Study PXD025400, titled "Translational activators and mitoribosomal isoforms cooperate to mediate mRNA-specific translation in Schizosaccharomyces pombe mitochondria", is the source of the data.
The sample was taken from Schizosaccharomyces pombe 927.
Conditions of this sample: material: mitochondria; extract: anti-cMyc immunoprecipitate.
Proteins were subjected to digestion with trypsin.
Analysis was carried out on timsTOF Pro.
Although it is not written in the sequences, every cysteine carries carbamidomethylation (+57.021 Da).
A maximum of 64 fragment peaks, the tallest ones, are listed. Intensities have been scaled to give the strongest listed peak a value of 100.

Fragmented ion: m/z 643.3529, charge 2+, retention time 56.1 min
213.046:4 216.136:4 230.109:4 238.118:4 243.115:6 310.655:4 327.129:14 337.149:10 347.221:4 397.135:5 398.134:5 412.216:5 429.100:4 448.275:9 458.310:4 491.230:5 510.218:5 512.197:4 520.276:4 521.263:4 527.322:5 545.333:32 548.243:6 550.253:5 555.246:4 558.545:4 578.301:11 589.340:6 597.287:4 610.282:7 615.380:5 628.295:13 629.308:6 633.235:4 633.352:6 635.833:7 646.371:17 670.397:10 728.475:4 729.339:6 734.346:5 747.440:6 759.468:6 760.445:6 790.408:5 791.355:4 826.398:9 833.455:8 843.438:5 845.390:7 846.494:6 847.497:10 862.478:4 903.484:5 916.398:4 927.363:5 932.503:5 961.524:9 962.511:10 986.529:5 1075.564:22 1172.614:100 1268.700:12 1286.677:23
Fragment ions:
y4: 448.275
y5: 545.333
y6: 646.371
y7: 759.468
y8: 846.494
y9: 961.524
y10: 1075.564
y11: 1172.614
y2-H2O: 216.136
y5-H2O: 527.322
y11-NH3++: 578.301
b5-NH3: 510.218
internal PND: 327.129
internal PNDSLT: 628.295
Best hit: IPNDSLTPTISK
Chance of being right: 99%
Alternative assignments: nothing close
Modifications: none
Molecular formula: C56H96N14O20
Calculated monoisotopic mass: 1284.6925 Da
Source protein: Mitochondrial division protein 1 (mdv1, Q9P7I3)
Protein positions: 15-26
Measured neutral mass: 1284.691 Da